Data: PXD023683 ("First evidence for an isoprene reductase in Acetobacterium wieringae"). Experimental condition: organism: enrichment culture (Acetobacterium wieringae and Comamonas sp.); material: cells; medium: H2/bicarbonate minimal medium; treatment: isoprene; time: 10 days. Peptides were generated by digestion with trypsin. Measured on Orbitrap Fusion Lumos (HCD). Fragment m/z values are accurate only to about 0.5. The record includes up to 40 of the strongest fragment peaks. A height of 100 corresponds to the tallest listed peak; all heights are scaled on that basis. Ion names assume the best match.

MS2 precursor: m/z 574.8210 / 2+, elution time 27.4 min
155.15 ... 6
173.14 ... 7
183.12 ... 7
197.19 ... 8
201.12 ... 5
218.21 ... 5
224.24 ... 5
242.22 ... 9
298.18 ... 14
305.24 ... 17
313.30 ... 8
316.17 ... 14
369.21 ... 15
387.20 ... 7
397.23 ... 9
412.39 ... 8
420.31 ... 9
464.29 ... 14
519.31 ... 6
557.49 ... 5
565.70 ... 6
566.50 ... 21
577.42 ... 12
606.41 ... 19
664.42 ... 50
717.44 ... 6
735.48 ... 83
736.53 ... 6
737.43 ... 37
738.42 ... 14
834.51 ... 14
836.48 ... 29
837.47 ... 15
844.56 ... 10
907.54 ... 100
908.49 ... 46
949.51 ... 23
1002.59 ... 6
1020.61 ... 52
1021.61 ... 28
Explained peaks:
- 907.54: y9
- 1020.61: y10
- 908.49: y9 isotope
- 737.43: y7
- 836.48: y8
- 1021.61: y10 isotope
- 606.41: y6
- 305.24: y3
- 369.21: y7²⁺
- 837.47: y8 isotope
- 738.42: y7 isotope
- 844.56: b8
- 420.31: y4
- 242.22: b2
- 313.30: b3
- 412.39: b4
- 519.31: y5
- 218.21: y2
- 224.24: b2-H2O
- 201.12: y2-NH3
Proposed peptides:
1. KLAVMSVDSAK, 99%
PTMs: none | Chemical formula: C49H89N13O16S | Mass error: +0.3 ppm | Order taken from the database: A10-K11